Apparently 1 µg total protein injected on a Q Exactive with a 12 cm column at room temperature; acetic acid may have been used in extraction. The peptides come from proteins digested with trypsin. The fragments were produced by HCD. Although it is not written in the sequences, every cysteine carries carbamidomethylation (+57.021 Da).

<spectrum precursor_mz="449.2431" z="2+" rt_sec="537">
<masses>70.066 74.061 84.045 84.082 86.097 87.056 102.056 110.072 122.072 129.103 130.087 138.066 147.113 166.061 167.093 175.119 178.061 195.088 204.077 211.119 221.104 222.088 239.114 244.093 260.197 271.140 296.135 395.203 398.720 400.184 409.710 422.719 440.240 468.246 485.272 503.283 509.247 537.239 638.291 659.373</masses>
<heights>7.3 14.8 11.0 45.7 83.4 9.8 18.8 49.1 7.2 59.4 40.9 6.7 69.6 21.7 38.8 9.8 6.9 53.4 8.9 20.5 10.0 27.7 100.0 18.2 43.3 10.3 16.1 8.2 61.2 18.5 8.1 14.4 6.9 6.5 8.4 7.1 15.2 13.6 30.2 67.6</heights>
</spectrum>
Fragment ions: 74.061 a1; 84.045 imm. E-H2O; 84.082 imm. K-NH3; 86.097 imm. L/I; 87.056 imm. N; 102.056 imm. E; 110.072 imm. H; 129.103 y1-H2O; 130.087 y1-NH3; 147.113 y1; 167.093 int(HG-CO); 195.088 int(HG); 211.119 a2; 221.104 b2-H2O; 239.114 b2; 244.093 int(NE); 260.197 y2; 271.140 int(GVN); 296.135 b3; 395.203 b4; 398.720 y7++; 400.184 int(GVNE); 440.240 precursor-H2O++; 485.272 y4-H2O; 503.283 y4; 509.247 b5; 638.291 b6; 659.373 y6
Top hit: THGVNELK 99%
Modifications: none
Molecular formula: C38H64N12O13
Calculated mass: 896.4716 Da
Mass error: +0.1 ppm
Share of listed intensity explained: 87%
Precursor neutral mass: 896.472 Da